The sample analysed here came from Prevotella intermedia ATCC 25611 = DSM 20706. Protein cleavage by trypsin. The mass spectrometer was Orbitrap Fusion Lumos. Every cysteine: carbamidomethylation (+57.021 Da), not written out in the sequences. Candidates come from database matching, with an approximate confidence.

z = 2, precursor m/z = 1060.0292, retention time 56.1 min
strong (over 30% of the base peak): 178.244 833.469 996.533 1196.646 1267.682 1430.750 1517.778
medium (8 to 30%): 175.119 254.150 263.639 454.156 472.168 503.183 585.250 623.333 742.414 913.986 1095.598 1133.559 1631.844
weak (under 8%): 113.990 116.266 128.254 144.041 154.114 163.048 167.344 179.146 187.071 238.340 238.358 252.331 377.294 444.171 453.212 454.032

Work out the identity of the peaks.
m/z 175.119: y1
m/z 623.333: y5
m/z 833.469: y7
m/z 996.533: y8
m/z 1095.598: y9
m/z 1196.646: y10
m/z 1267.682: y11
m/z 1430.750: y12
m/z 1517.778: y13
m/z 187.071: b2
m/z 472.168: b5-NH3
m/z 585.250: b6-NH3

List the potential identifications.
  GETSNISYATVYPLGMFIR, confident